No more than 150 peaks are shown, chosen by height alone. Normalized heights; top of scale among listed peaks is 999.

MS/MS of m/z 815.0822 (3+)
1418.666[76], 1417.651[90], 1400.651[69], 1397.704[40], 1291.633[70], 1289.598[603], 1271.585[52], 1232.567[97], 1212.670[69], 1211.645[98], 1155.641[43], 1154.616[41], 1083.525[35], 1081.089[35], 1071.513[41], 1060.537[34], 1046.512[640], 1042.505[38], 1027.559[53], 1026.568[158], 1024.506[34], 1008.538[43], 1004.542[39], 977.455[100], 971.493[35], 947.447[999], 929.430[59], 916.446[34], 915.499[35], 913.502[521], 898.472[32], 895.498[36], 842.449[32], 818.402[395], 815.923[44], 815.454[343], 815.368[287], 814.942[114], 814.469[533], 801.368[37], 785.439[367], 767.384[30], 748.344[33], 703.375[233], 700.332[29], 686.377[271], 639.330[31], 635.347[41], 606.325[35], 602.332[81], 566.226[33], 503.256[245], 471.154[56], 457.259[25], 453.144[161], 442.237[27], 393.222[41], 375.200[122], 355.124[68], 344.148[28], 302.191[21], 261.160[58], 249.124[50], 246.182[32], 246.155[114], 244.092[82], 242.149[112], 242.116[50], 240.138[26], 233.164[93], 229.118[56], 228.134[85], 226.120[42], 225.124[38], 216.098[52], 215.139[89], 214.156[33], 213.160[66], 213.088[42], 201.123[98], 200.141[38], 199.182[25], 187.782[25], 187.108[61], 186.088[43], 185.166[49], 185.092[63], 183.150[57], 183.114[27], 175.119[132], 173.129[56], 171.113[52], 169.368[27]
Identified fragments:
m/z 173.129: int TV-CO
m/z 175.119: y1
m/z 183.114: int TV-H2O
m/z 185.166: int LV-CO
m/z 186.088: int QG
m/z 200.141: int VQ-CO
m/z 201.123: int TV
m/z 213.160: int LV
m/z 214.156: int QI-CO
m/z 216.098: int GE(+57.02)-CO
m/z 228.134: int VQ
m/z 229.118: int DL
m/z 242.149: int QI
m/z 244.092: int GE(+57.02)
m/z 246.155: y2
m/z 375.200: y3
m/z 393.222: b7^2+
m/z 457.259: b8^2+
m/z 503.256: y4
m/z 602.332: y5
m/z 606.325: b11^2+
m/z 686.377: b6
m/z 700.332: y12-H2O^2+
m/z 703.375: y6
m/z 785.439: b7
m/z 801.368: y7-NH3
m/z 818.402: y7
m/z 895.498: b8-H2O
m/z 913.502: b8
m/z 929.430: y8-H2O
m/z 947.447: y8
m/z 1026.568: b9
m/z 1046.512: y9
m/z 1211.645: b11
m/z 1232.567: y10
m/z 1271.585: y11-H2O
m/z 1289.598: y11
m/z 1397.704: b12
m/z 1400.651: y12-NH3
m/z 1417.651: y12
m/z 1418.666: y12 isotope
Suggested sequence: KLESDLVQIQGE(+57.02)VEDTVQEAR
Certainty: 90%
Mods: carbamidomethylation on E12
Precursor mass error: +0.4 ppm
Intensity explained: 65%
Backbone bonds with an ion: 15 of 20
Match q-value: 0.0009
Source protein: Myosin heavy chain 4 (myhc4, A2BGX6)
Organism: Danio rerio
Neutral mass: 2442.225 Da
Order taken from the database: K1-L6

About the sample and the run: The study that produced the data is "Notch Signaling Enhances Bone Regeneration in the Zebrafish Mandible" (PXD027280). The specimen is from Danio rerio. The study asks how Notch signaling affects bone regeneration after mandibular injury in zebrafish, using pharmacological Notch inhibition and conditional transgenic Notch stimulation. Proteomics of the regenerating mandible tissue was used to examine how Notch shapes the metabolic landscape of the callus. Sample conditions: material: regenerating mandible tissue. Proteins were proteolysed with trypsin. The instrument in this experiment was Q Exactive HF. The software merged each recognised isotope cluster into one peak at charge 1.